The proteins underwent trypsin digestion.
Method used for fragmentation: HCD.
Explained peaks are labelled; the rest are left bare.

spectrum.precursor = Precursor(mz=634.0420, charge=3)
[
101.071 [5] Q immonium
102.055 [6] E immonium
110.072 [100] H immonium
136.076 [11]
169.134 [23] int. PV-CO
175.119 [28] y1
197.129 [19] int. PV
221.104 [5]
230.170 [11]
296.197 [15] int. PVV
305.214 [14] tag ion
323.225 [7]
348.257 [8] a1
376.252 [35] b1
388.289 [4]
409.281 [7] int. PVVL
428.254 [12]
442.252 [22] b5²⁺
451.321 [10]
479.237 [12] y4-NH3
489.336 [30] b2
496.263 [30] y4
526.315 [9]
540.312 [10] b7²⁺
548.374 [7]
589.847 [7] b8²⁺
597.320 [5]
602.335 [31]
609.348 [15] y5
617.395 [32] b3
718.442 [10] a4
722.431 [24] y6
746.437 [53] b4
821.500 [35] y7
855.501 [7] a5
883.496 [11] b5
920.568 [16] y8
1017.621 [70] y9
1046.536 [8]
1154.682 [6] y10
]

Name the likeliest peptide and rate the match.
[TMTpro]-AIQEHPVVLLPSHR (confident, 99%)

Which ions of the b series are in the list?
b1, b2, b3, b4, b5, b7 and b8.

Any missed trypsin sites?
None were missed.

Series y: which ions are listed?
y1, y4, y5, y6, y7, y8, y9 and y10.

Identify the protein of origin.
Dihydroxyacetone phosphate acyltransferase (GNPAT, O15228, Homo sapiens), residues 150 to 163.